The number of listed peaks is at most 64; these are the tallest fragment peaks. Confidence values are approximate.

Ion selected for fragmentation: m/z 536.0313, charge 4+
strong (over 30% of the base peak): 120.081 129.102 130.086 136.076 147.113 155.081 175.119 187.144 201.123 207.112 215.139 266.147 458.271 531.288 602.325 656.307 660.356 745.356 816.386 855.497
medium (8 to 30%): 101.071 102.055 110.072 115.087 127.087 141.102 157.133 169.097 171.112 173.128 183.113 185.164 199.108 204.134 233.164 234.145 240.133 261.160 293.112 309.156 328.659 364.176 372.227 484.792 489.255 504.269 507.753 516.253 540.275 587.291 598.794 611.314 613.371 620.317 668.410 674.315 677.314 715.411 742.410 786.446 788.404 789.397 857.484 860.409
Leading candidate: RSGASGASAAPAASAAAALAPSATR [strong, 90%]
Modified residues: none
Molecular formula: C87H149N31O32
Mass error: -1.1 ppm
Explained intensity: 29%
Backbone bonds with an ion: 11 of 24
Protein match: Centromere protein V (CENPV, Q7Z7K6)
Location: 17-41
Species: Homo sapiens
Neutral mass: 2140.096 Da
Order not fixed by the main ion series: R1-G6, P11-A16, P21-T24
Annotated peaks: y1 175.119, y5 531.288, y5²⁺ 266.147, y6 602.325, y7 715.411, y8 786.446, y9 857.484, b6 516.253, b7 587.291, b8 674.315, b9 745.356, b10 816.386, b8-H2O 656.307, b8-H2O²⁺ 328.659, b9-H2O²⁺ 364.176, b15-NH3²⁺ 598.794, a10 788.404, int. AAP 240.133

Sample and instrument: The biological source of the sample is Homo sapiens. Conditions of this sample: material: cell line; strain: TYKNUCP. The digesting enzyme was trypsin. Fragmentation method: HCD.